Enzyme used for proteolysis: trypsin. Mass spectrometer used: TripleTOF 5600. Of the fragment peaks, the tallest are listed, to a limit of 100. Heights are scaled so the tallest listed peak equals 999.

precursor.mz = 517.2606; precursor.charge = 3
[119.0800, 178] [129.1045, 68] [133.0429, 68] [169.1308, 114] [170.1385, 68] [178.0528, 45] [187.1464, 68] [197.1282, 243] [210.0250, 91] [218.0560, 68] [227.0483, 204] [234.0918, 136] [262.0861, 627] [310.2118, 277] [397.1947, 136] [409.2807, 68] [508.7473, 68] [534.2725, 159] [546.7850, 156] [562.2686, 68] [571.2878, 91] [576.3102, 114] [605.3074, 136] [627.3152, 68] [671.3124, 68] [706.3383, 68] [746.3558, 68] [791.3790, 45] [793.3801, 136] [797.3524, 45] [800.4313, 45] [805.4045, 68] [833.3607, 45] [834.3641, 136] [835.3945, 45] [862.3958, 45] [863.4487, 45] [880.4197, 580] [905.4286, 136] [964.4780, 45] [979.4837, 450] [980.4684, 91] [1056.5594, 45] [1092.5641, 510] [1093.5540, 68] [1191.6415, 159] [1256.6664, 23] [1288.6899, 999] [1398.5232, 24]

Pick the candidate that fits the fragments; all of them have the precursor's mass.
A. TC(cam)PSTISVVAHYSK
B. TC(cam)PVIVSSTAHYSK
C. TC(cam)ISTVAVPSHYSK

Candidate B. Matched ions (b and y): 5 for A, 13 for B and 3 for C.

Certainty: high
Marked peaks:
133.0429: imm C(cam)
197.1282: int PV
234.0918: a2
262.0861: b2
310.2118: int PVI
397.1947: y7²⁺
409.2807: int PVIV
534.2725: y4
546.7850: y10²⁺
571.2878: b5
605.3074: y5
706.3383: y6
793.3801: y7
862.3958: y8-H2O
880.4197: y8
979.4837: y9
1092.5641: y10
1191.6415: y11
1288.6899: y12